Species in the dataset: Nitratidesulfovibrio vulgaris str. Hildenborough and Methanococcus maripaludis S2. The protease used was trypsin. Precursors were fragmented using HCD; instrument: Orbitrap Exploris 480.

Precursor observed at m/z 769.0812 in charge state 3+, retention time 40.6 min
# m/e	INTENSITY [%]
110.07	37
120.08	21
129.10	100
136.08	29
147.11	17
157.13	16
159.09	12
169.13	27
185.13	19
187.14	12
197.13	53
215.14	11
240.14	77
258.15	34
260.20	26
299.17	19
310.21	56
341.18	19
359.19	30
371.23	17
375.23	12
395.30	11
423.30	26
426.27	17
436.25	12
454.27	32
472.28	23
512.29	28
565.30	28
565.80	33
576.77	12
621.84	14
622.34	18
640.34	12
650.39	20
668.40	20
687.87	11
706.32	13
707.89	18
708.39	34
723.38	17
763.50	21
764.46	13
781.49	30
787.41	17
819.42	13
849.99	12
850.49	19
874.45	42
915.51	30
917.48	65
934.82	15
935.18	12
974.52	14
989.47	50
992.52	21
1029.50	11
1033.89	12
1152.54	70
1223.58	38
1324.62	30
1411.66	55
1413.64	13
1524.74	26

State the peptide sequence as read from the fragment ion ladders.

Precursor m/z = 769.0812, charge = 3+, neutral mass = 2304.222 Da.

y ladder, starting at 19.018 for water plus a proton, read from the C-terminus:
y1 147.11: +128.09 = K
y2 260.20: +113.09 = L/I
y3 375.23: +115.03 = D
y4 512.29: +137.06 = H
y5 640.34: +128.05 = Q
y6 787.41: +147.07 = F
y7 874.45: +87.04 = S
y8 989.47: +115.02 = D
y9 1152.54: +163.07 = Y
y10 1223.58: +71.04 = A
y11 1324.62: +101.04 = T
y12 1411.66: +87.04 = S
y13 1524.74: +113.08 = L/I
Interval from the last y ion to the full peptide (MH+): 780.49 = a gap that this step does not resolve

b ladder (N-terminus first), start = proton (1.007):
b2 258.15: +257.14 = maybe E + K, or R + T; order not shown
b3 359.19: +101.04 = T
b4 472.28: +113.09 = L/I
b6 668.40: +196.12 = maybe P + V; order not shown
b7 781.49: +113.09 = L/I

What the steps support is [gap 257.14]TL[gap 196.12]LLSTAYDSFQHDLK; they leave the rest open. Any L could be I.

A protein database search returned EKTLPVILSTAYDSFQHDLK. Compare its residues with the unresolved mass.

- EK: calculated 257.138, observed 257.14
- PV: calculated 196.121, observed 196.12
The whole peptide comes to 2304.200 Da, against 2304.222 measured.

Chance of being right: 0.99
Peaks accounted for: immonium H (110.07), immonium F (120.08), y1-H2O+ (129.10), immonium Y (136.08), y1+ (147.11), internal-PV-CO (169.13), internal-TL-CO (187.14), internal-PV (197.13), internal-TL (215.14), b2-H2O+ (240.14), b2+ (258.15), y2+ (260.20), internal-LPV (310.21), b3-H2O+ (341.18), b3+ (359.19), y3+ (375.23), internal-LPVI (423.30), b4-H2O+ (454.27), b4+ (472.28), y4+ (512.29), y9++ (576.77), y5-H2O+ (622.34), y5+ (640.34), b6-H2O+ (650.39), b6+ (668.40), b7-NH3+ (764.46), b7+ (781.49), y6+ (787.41), y14++ (819.42), y7+ (874.45), y16++ (917.48), y8+ (989.47), y9+ (1152.54), y10+ (1223.58), y11+ (1324.62), y12+ (1411.66), y13+ (1524.74)